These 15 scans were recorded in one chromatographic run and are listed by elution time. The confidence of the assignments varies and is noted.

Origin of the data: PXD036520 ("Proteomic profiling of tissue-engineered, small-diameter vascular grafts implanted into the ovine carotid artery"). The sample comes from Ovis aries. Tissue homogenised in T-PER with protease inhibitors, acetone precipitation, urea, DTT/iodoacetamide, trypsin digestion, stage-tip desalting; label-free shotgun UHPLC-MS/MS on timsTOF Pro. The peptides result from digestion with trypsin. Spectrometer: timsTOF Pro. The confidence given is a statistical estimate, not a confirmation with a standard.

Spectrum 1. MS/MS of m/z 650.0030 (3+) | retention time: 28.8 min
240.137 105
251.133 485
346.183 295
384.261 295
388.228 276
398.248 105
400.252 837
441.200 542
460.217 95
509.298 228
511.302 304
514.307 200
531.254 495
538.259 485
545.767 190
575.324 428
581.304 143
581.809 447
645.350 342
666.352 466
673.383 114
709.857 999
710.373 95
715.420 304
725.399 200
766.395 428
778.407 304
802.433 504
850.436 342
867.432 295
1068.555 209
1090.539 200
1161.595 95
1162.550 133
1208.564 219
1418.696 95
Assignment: TLMALGSLAVTKN[+0.9840]DGHYR - 0.60; alternatively TLMALGSLAVTKNDGHYR[+0.9840] - 0.05; alternatively another sequence or form - 0.35
Annotated peaks, assuming the first:
- 346.18: b3
- 545.77: y9++
- 709.86: y13++
- 766.40: y14++
- 867.43: y16++
- 1090.54: y9
- 1418.70: y13

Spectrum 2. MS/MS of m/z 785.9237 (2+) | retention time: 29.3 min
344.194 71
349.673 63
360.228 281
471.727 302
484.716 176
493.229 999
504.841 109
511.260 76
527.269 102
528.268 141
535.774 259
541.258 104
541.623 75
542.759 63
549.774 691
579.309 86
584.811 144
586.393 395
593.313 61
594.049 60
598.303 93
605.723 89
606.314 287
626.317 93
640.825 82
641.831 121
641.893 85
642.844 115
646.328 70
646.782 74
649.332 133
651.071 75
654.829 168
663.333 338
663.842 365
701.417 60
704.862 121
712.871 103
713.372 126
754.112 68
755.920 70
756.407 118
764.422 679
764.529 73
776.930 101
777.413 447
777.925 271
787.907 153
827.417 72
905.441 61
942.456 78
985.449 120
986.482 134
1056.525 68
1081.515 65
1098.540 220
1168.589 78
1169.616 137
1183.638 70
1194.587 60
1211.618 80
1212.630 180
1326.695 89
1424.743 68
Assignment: none found

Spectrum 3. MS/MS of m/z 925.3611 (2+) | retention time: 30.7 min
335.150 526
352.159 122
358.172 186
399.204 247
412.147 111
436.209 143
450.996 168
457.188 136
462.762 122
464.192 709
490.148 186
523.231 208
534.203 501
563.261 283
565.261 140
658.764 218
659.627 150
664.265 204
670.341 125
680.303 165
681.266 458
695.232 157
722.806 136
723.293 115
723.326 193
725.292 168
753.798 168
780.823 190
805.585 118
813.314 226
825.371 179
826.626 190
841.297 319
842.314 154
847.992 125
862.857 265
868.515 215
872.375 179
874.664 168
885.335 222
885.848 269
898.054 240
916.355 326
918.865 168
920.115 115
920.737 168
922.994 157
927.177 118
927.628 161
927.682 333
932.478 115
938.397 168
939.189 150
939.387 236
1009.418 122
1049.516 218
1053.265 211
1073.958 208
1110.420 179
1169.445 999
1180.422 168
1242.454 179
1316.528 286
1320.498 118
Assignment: C[+39.9949]FDKFC[+57.0215]ANTC[+57.0215]VEC[+57.0215]R - 0.70; alternatively another sequence or form - 0.30
Annotated peaks:
- 335.15: y2
- 464.19: y3
- 534.20: b4
- 563.26: y4
- 658.76: y10++
- 681.27: b5
- 722.81: y11++
- 723.29: y5
- 841.30: b6
- 916.36: parent-H2O++
- 1009.42: y8
- 1169.45: y9
- 1316.53: y10

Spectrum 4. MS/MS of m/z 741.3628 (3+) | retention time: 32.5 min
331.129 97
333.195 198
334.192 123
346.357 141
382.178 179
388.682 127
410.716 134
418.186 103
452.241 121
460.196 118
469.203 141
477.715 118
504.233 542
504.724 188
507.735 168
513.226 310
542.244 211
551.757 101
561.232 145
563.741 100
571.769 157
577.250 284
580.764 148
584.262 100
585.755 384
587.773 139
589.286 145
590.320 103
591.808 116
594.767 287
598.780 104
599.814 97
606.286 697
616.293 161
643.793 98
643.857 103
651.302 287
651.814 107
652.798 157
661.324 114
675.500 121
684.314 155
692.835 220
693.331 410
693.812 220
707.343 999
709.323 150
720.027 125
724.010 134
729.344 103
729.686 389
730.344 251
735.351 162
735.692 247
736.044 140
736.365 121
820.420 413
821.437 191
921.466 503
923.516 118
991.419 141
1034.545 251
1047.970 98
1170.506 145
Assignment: QSN[+0.9840]SKYAASSYLTLTGSEWK - 0.70; alternatively Q[+0.9840]SNSKYAASSYLTLTGSEWK - 0.20; alternatively another sequence or form - 0.10
Annotated peaks, assuming the first:
- 331.13: b3
- 333.20: y2
- 410.72: y7++
- 452.24: y8-H2O++
- 504.23: b10-H2O++
- 504.72: b10-NH3++
- 513.23: b10++
- 585.76: b11-H2O++
- 594.77: b11++
- 606.29: y5
- 651.30: b12++
- 692.84: b13-H2O++
- 707.34: y6
- 709.32: b6
- 735.35: parent-H2O+++
- 735.69: parent-NH3+++
- 820.42: y7
- 921.47: y8
- 1034.55: y9
- 1170.51: b11-H2O

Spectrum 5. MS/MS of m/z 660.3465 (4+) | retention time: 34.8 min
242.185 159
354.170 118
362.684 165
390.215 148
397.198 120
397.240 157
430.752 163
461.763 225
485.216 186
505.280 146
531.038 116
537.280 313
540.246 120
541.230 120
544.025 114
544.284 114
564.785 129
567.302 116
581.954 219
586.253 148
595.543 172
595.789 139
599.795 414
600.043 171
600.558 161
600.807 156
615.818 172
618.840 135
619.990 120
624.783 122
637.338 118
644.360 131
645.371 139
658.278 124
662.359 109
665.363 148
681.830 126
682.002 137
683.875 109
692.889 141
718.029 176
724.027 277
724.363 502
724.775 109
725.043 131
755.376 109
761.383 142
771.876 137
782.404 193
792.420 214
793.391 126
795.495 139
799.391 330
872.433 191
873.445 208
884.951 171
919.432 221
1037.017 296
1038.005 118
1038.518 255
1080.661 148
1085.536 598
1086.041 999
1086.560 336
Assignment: LGPPEAPSSTGRGSPQPPSVTYAQQK picked at isotope +1 - 0.45; alternatively another sequence or form - 0.55
Annotated peaks:
- 595.79: b13-NH3++
- 637.34: y5
- 662.36: b7
- 1037.02: y20++

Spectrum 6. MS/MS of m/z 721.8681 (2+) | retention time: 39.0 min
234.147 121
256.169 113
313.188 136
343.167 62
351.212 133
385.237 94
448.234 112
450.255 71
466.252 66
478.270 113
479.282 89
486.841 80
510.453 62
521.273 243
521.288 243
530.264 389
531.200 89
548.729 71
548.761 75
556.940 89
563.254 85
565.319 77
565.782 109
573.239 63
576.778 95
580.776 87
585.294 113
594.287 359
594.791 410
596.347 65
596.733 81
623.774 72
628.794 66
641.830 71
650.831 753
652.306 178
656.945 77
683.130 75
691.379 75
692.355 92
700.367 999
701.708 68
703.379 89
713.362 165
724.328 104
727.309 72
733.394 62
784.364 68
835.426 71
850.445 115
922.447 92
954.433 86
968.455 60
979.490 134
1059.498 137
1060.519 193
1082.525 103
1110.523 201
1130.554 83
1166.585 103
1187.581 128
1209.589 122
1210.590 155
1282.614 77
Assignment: [+43.0058]-VLGAHSLEEMVSK - 0.85; alternatively another sequence or form - 0.15
Chemical formula: C61H103N17O21S
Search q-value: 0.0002
Annotated peaks:
- 234.15: y2
- 256.17: b2
- 313.19: b3
- 521.29: b5
- 530.26: y9++
- 565.78: y10++
- 585.29: y11-H2O++
- 594.29: y11++
- 594.79: y11++ isotope
- 641.83: y12-H2O++
- 650.83: y12++
- 703.38: b7-H2O
- 713.36: parent-NH3++
- 835.43: y7
- 850.45: b8
- 922.45: y8
- 979.49: b9
- 1059.50: y9
- 1110.52: b10
- 1130.55: y10
- 1187.58: y11
- 1209.59: b11
- 1210.59: b11 isotope

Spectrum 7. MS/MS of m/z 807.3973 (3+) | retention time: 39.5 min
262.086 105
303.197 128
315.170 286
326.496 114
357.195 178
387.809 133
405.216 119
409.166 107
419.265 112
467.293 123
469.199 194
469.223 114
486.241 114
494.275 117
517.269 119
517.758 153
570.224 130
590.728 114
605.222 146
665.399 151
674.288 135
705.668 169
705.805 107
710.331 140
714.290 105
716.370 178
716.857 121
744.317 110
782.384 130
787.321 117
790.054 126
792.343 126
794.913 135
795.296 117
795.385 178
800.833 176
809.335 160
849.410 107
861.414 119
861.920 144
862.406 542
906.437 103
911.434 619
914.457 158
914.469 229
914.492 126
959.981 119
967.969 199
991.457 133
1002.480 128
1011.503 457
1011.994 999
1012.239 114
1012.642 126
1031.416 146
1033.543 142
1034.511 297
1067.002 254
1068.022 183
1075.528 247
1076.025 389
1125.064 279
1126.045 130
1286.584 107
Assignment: none found

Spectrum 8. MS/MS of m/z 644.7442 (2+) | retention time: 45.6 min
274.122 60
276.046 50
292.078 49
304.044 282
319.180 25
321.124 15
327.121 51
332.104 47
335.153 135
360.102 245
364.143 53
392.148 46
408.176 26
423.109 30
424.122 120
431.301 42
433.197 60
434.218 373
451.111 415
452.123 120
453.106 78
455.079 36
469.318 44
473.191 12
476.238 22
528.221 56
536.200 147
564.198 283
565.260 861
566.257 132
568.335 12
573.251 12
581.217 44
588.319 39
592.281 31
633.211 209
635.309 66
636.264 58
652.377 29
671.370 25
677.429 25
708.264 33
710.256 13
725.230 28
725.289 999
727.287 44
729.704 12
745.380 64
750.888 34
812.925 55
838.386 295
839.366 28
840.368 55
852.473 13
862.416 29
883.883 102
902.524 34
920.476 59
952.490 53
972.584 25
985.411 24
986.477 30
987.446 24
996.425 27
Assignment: C[+39.9949]C[+57.0215]FLC[+57.0215]MVC[+57.0215]R - 0.90
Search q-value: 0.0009
Annotated peaks:
- 274.12: internal LC[+57.0215]
- 276.05: a2
- 292.08: internal C[+57.0215]M
- 304.04: b2
- 335.15: y2
- 423.11: a3
- 434.22: y3
- 451.11: b3
- 536.20: a4
- 564.20: b4
- 565.26: y4
- 573.25: y8++
- 708.26: y5-NH3
- 725.29: y5
- 838.39: y6

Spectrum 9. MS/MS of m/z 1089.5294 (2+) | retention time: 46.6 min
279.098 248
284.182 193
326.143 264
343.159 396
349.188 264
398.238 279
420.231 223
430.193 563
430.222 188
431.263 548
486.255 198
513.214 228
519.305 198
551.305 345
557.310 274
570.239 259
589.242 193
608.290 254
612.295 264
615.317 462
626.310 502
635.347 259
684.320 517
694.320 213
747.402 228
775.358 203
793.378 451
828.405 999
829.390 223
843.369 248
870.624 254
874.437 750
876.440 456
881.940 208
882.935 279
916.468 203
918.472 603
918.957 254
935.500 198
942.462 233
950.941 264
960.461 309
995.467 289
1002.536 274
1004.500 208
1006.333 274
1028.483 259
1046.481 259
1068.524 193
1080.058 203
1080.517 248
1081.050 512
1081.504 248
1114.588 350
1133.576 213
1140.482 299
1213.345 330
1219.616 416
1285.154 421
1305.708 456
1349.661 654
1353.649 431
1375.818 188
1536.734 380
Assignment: NDLSPTTVMSEGAQNIVAAMK picked at isotope +1 - 0.80; alternatively another sequence or form - 0.20
Annotated peaks:
- 343.16: b3
- 349.19: y3
- 398.24: internal NIVA
- 420.23: y4
- 430.19: b4
- 519.31: y5
- 828.41: b8
- 874.44: y17++
- 1002.54: y10
- 1028.48: b10-H2O
- 1046.48: b10
- 1080.52: parent-NH3++
- 1349.66: y13

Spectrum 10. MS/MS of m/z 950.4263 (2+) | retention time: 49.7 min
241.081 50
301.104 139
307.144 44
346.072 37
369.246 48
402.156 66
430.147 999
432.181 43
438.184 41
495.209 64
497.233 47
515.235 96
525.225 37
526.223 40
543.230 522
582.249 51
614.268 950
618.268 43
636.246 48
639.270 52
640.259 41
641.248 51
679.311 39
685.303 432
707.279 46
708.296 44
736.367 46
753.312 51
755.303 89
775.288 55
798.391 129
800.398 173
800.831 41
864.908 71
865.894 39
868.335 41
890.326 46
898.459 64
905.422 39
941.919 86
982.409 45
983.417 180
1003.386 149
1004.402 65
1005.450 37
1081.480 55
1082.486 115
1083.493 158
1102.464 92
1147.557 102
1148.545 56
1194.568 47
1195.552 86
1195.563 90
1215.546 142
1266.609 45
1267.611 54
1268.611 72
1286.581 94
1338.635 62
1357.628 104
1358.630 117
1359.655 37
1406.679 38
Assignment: SDDELSALVVDNGSGMC[+57.0215]K picked at isotope +3 - 0.75; alternatively another sequence or form - 0.25
Annotated peaks:
- 307.14: y2
- 438.18: y3
- 495.21: y4
- 525.23: y10-NH3++
- 582.25: y5
- 639.27: y6
- 753.31: y7
- 868.34: y8
- 905.42: y17++

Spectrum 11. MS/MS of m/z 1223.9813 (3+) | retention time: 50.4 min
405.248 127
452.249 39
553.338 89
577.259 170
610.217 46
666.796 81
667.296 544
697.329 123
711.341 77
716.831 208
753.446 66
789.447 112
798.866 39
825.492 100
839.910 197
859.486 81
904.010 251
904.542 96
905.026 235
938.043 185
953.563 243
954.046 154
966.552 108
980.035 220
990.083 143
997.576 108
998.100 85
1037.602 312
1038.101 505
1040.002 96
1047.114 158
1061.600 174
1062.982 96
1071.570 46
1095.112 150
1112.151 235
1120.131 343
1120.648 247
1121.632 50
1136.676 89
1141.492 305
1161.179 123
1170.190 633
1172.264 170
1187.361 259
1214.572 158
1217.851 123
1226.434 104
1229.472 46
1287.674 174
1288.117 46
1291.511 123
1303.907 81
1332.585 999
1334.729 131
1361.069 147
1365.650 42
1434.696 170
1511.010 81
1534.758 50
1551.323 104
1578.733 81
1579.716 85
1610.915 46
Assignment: unidentified

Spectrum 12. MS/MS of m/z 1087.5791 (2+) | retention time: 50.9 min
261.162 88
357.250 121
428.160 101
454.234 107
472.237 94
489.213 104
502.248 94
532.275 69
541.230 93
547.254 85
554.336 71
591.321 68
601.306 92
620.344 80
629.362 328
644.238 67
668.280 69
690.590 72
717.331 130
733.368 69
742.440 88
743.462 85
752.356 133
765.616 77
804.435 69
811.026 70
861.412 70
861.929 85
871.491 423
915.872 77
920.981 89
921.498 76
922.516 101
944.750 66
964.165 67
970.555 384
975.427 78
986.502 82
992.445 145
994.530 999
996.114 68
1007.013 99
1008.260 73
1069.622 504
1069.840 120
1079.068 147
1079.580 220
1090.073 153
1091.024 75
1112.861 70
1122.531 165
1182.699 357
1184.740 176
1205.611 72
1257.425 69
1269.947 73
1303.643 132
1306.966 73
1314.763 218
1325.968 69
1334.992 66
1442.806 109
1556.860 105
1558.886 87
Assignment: SVFN[+0.9840]GLNQMIVVELGTNPLK - 0.50; alternatively SVFNGLN[+0.9840]QMIVVELGTNPLK - 0.25; alternatively SVFNGLNQ[+0.9840]MIVVELGTNPLK - 0.20
Annotated peaks, assuming the first:
- 357.25: y3
- 554.34: y5-H2O
- 601.31: b6-H2O
- 629.36: y6
- 742.44: y7
- 861.41: b8
- 871.49: y8
- 920.98: y17++
- 970.56: y9
- 975.43: b9-NH3
- 992.45: b9
- 994.53: y18++
- 1069.62: y10
- 1079.07: parent-NH3++
- 1182.70: y11

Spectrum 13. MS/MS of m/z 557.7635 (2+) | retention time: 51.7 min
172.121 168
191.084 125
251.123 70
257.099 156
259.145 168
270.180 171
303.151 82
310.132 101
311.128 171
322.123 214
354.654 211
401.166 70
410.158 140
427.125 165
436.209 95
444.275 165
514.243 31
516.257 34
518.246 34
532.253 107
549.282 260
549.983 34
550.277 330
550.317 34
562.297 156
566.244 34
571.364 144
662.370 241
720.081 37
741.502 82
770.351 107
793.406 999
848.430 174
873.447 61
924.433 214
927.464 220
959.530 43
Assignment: [+43.0058]-FMMILC[+57.0215]TR - 0.85; alternatively another sequence or form - 0.15
Chemical formula: C47H79N13O12S3
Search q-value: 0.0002
Annotated peaks:
- 191.08: b1
- 322.12: b2
- 518.25: internal MILC[+57.0215]
- 532.25: y4-NH3
- 549.28: y4
- 566.24: b4
- 662.37: y5
- 793.41: y6
- 924.43: y7

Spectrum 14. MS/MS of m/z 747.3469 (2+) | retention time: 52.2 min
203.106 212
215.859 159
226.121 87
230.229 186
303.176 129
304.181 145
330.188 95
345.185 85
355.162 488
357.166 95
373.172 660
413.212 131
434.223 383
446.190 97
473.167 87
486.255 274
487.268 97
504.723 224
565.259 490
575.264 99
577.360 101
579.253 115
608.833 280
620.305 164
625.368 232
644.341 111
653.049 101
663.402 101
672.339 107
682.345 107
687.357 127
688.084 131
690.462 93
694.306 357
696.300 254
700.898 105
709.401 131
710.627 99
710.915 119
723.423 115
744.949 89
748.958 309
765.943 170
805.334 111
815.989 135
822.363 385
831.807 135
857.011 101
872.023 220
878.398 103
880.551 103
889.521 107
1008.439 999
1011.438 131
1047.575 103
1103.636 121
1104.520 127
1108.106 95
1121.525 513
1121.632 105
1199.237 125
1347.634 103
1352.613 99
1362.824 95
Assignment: [+43.0058]-VTEIWQEMMQR - 0.90
Chemical formula: C63H100N18O20S2
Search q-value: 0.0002
Annotated peaks:
- 226.12: b2-H2O
- 303.18: y2
- 355.16: b3-H2O
- 373.17: b3
- 434.22: y3
- 486.26: b4
- 504.72: y7++
- 565.26: y4
- 644.34: a5
- 672.34: b5
- 694.31: y5
- 805.33: y6-NH3
- 822.36: y6
- 1008.44: y7
- 1121.53: y8

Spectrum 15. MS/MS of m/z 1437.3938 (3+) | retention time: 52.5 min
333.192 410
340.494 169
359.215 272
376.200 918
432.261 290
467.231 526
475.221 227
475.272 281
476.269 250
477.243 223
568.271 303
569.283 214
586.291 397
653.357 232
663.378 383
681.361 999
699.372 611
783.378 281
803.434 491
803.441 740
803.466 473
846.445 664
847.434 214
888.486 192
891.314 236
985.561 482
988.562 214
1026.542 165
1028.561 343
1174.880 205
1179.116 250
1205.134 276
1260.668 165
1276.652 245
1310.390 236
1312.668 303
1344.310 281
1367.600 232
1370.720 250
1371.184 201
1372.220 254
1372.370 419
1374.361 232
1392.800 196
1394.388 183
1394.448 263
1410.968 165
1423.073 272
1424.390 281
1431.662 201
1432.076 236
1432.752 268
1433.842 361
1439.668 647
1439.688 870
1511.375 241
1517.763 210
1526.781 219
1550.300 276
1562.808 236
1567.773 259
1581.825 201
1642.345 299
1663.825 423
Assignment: [+43.0058]-SAPSVTLFPPSTEELSTNKATVVC[+57.0215]LINDFYPGSVNVVWK - 0.40; alternatively another sequence or form - 0.60
Annotated peaks:
- 333.19: y2
- 432.26: y3
- 467.23: b5-H2O
- 568.27: b6-H2O
- 586.29: b6
- 681.36: b7-H2O
- 699.37: b7
- 846.45: b8
- 888.49: y8
- 985.56: y9
- 1205.13: y21++
- 1312.67: y23++